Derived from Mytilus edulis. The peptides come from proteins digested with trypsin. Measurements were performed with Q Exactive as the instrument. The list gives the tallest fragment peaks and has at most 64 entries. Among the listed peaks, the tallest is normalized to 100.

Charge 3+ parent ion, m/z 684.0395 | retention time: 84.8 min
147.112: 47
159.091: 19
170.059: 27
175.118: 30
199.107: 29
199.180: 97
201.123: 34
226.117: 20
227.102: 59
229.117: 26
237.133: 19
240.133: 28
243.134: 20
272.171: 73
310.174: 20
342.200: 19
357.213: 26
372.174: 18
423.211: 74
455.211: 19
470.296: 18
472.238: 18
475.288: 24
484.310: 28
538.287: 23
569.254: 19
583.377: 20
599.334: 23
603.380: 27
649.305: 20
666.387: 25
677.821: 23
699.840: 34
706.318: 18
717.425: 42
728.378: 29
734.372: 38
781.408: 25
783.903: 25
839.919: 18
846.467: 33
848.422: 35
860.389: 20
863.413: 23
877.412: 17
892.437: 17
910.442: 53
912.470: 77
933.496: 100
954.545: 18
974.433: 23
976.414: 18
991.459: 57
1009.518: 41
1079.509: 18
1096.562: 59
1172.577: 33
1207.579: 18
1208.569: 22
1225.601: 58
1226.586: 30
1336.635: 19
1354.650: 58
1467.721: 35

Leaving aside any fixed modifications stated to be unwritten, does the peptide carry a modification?
No.

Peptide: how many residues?
17 amino acid residues.

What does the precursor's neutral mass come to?
2049.097 Da, found by subtracting 1.00728 from the m/z and multiplying the difference by 3.

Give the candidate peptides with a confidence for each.
IIKEVLEEYSENKNTLK
Confidence: 0.99

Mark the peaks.
y1: 147.112
a2: 199.180
int EV-CO: 201.123
int EV: 229.117
int LE: 243.134
int EVL: 342.200
int KEV: 357.213
int LEE: 372.174
int IKEV: 470.296
y4: 475.288
b4: 484.310
b5: 583.377
y5: 603.380
y11++: 677.821
y6: 717.425
y12++: 734.372
y13++: 783.903
y14-NH3++: 839.919
y7: 846.467
y14++: 848.422
y15++: 912.470
y8: 933.496
b8: 954.545
y9: 1096.562
y10-H2O: 1207.579
y10-NH3: 1208.569
y10: 1225.601
y11-H2O: 1336.635
y11: 1354.650
y12: 1467.721

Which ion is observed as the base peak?
m/z 933.496 is y8: the last 8 residues (SENKNTLK), charge 1+.

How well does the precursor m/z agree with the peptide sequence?
We calculate m/z 684.0404, so the error is -1.3 ppm.

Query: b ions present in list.
b4, b5 and b8.